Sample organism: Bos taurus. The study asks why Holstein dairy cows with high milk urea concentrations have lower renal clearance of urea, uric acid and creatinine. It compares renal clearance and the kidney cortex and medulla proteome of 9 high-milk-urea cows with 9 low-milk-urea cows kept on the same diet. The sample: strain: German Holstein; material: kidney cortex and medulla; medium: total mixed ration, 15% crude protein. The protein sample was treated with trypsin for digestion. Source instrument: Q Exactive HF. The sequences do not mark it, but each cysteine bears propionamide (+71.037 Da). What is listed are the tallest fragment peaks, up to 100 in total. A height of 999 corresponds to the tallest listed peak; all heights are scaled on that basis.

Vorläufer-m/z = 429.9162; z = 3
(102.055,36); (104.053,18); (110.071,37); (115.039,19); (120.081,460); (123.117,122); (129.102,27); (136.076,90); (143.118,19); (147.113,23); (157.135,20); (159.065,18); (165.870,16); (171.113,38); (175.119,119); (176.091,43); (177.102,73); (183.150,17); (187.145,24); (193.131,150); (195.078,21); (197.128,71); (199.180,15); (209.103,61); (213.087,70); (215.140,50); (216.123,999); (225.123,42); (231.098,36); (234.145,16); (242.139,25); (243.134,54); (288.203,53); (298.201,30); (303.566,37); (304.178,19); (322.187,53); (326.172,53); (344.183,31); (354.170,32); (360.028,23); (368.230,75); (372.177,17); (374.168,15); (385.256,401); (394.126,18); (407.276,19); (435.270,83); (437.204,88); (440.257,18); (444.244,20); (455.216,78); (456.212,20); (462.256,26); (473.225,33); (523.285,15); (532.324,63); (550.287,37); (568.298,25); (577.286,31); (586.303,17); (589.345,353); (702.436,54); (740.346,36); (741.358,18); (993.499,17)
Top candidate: ELETLLGFPLR
Conf.: 0.99
Mods: none
Chemical formula: C60H98N14O17
Monoisotopic mass: 1286.7234 Da
Bond coverage: 9 of 10
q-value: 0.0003
Ions assigned: a1 = 102.055; imm(F) = 120.081; internal LG-CO = 143.118; internal LG = 171.113; y1 = 175.119; y3^2 = 193.131; internal ET-H2O = 213.087; a2 = 215.140; b2-H2O = 225.123; internal ET = 231.098; b2 = 243.134; y2 = 288.203; a3 = 344.183; y3-NH3 = 368.230; b3 = 372.177; y3 = 385.256; b4-H2O = 455.216; b4 = 473.225; y4 = 532.324; b5-H2O = 568.298; b5 = 586.303; y5 = 589.345; y6 = 702.436